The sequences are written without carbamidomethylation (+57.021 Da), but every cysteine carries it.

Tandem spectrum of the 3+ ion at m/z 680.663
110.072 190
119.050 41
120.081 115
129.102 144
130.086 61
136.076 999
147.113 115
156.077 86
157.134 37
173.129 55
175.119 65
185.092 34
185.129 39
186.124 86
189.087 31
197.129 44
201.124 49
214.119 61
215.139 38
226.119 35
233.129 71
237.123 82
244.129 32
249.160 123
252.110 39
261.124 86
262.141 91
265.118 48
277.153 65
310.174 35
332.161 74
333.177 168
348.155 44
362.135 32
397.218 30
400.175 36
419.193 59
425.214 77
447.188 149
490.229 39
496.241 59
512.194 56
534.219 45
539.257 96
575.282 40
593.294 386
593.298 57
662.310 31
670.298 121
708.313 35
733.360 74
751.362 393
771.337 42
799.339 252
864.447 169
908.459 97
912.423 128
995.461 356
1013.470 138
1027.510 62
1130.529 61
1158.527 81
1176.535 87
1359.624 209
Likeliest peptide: STVHNMELTYIASPYADK (0.99)
Chemical formula: C90H138N22O30S
Monoisotopic mass: 2038.9670 Da
Explained intensity: 81%
Bond coverage: 14 of 17
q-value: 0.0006
Protein match: Uncharacterized protein LOC118276813 isoform X1 (LOC118276813, A0A9R0EYB2)
Location: 880-897
Precursor neutral mass: 2038.967 Da
Annotated peaks: 110.072 [H immonium]; 129.102 [y1-H2O]; 130.086 [y1-NH3]; 136.076 [Y immonium]; 147.113 [y1]; 157.134 [internal-IA-CO]; 173.129 [internal-TV-CO]; 185.092 [internal-SP]; 185.129 [internal-IA]; 189.087 [b2]; 197.129 [internal-LT-H2O]; 201.124 [internal-TV]; 215.139 [internal-LT]; 237.123 [internal-TY-CO]; 244.129 [y2-H2O]; 249.160 [internal-YI-CO]; 252.110 [internal-HN]; 261.124 [b5-H2O++]; 262.141 [y2]; 265.118 [internal-TY]; 277.153 [internal-YI]; 332.161 [internal-PYA]; 333.177 [y3]; 348.155 [internal-SPY]; 397.218 [a4]; 400.175 [b7++]; 419.193 [internal-ASPY]; 425.214 [b4]; 447.188 [internal-PYAD]; 496.241 [y4]; 512.194 [internal-HNME]; 539.257 [b5]; 575.282 [y5-H2O]; 593.294 [y5]; 662.310 [y6-H2O]; 670.298 [b6]; 751.362 [y7]; 799.339 [b7]; 864.447 [y8]; 912.423 [b8]; 995.461 [b9-H2O]; 1013.470 [b9]; 1027.510 [y9]; 1158.527 [b10-H2O]; 1176.535 [b10]

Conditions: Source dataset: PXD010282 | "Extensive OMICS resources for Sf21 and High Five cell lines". Species in the dataset: Spodoptera frugiperda and Trichoplusia ni. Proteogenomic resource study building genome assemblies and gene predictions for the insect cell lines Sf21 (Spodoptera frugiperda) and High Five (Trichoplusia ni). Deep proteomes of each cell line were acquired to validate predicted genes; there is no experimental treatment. Sample details: strain: Sf21; material: cells; extract: tryptic peptides, high pH reversed-phase prefractionated; method: MaxQuant Andromeda peak list, HCD FTMS. Enzyme: trypsin. The peak lists were processed by MaxQuant, which moves fragments of known charge to their 1+ m/z.